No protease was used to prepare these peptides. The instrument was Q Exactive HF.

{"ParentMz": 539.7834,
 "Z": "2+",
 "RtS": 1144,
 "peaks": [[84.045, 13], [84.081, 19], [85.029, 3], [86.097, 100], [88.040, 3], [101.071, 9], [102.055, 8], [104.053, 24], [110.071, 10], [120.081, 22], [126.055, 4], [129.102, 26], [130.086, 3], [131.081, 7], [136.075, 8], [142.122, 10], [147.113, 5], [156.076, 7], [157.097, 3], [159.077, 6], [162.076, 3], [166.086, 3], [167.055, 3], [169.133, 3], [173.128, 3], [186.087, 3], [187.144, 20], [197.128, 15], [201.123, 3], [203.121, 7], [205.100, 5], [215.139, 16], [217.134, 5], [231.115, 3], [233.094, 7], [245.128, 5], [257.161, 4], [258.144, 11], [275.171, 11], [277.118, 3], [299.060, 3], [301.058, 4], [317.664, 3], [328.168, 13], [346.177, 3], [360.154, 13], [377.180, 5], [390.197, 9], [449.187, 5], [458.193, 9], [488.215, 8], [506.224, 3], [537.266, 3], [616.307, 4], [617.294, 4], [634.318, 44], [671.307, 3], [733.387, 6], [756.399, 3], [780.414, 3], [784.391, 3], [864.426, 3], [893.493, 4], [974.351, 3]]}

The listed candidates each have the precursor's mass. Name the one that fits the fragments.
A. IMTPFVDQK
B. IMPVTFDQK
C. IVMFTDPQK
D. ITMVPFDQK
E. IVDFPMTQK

D: ITMVPFDQK.

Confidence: 0.99
Marked peaks:
147.11	y1
275.17	y2
390.20	y3
537.27	y4
634.32	y5
317.66	y5^2
733.39	y6
864.43	y7
215.14	b2
346.18	b3
129.10	y1-H2O
130.09	y1-NH3
257.16	y2-H2O
258.14	y2-NH3
616.31	y5-H2O
617.29	y5-NH3
197.13	b2-H2O
328.17	b3-H2O
187.14	a2
203.12	MV-CO internal
205.10	TM-CO internal
217.13	PF-CO internal
231.12	MV internal
233.09	TM internal
245.13	PF internal
360.15	PFD internal
488.22	PFDQ internal
84.05	immonium Q-NH3
84.08	immonium K-NH3
86.10	immonium L/I
88.04	immonium D
101.07	immonium Q
104.05	immonium M
120.08	immonium F